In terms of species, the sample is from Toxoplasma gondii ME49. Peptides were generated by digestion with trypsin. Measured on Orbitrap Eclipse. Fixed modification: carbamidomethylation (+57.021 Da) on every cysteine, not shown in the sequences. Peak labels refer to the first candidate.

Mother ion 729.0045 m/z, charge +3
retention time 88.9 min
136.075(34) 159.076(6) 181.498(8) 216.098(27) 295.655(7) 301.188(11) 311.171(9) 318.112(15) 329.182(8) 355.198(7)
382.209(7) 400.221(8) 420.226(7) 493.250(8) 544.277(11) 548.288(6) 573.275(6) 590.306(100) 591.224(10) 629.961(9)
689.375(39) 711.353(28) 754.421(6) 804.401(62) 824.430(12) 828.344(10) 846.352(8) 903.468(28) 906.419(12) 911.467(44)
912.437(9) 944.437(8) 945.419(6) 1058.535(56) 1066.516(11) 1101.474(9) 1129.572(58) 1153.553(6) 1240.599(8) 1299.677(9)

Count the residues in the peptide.
20 residues.

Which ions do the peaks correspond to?
493.25 y4 | 590.31 y5 +P | 295.66 y5²⁺ | 689.38 y6 +V | 804.40 y7 +D | 903.47 y8 +V | 1153.55 y10 +SY | 1240.60 y11 +S | 318.11 b3 +MGE | 591.22 b5 +IC | 846.35 b8 +PGT | 945.42 b9 +V | 573.28 y5-NH3 | 828.34 b8-H2O | 1101.47 b11-H2O | 159.08 internal-GT | 311.17 internal-VPN | 355.20 internal-PGTV | 136.08 imm Y

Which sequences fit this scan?
MGEICPGTVSSYVDVPNFGR
Confidence: near certain

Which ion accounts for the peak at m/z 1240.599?
The peak at m/z 1240.599 is the ion y11, which here means the last 11 residues (SSYVDVPNFGR), charge 1+.

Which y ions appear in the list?
y4, y5, y6, y7, y8, y10 and y11.

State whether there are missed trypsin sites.
No missed sites.